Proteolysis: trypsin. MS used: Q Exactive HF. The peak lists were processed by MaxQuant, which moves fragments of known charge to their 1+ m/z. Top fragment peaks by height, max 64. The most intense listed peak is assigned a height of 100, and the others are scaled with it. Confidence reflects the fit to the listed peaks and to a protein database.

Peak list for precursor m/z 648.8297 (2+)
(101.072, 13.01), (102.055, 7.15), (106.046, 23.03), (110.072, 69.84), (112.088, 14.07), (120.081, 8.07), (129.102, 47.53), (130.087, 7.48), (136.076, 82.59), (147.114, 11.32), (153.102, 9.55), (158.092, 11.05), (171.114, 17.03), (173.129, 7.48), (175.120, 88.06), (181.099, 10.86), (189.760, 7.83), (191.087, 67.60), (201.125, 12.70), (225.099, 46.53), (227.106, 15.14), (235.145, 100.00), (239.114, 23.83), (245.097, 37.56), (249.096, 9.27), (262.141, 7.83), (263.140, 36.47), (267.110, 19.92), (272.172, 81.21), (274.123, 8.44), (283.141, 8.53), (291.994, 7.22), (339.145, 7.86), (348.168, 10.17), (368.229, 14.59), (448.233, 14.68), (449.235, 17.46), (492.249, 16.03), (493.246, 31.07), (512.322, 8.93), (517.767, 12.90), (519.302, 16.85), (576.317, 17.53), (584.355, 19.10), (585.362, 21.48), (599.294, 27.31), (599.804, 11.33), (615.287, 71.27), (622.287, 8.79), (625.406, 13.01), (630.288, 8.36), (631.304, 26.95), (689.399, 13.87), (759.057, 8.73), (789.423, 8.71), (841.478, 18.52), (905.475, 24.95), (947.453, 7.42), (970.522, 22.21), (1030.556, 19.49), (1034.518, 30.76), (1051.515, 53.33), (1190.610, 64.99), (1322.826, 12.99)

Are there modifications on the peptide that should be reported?
Yes (oxidation on M9).

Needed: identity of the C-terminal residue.
Lysine, symbol K.

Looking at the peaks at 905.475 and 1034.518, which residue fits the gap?
Peak-to-peak difference 129.043; matches glutamate (E), residue mass 129.043.

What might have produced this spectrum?
1) VYESELGPM[Oxidation]KK (99%)

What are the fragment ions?
m/z 102.055: immonium E
m/z 129.102: y1-H2O
m/z 130.087: y1-NH3
m/z 136.076: immonium Y
m/z 147.114: y1
m/z 235.145: a2
m/z 263.140: b2
m/z 512.322: y5-CH4SO
m/z 517.767: y9^2
m/z 519.302: y4
m/z 576.317: y5
m/z 599.294: y10^2
m/z 625.406: y6-CH4SO
m/z 689.399: y6
m/z 841.478: y8-CH4SO
m/z 905.475: y8
m/z 970.522: y9-CH4SO
m/z 1034.518: y9

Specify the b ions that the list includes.
b2.

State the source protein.
N,N'-diacetyllegionaminic acid synthase (legI, A0ABY3Z0E1), residues 279 to 289.

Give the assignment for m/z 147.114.
The peak at m/z 147.114 belongs to y1, i.e. the last residue (K), charge 1+.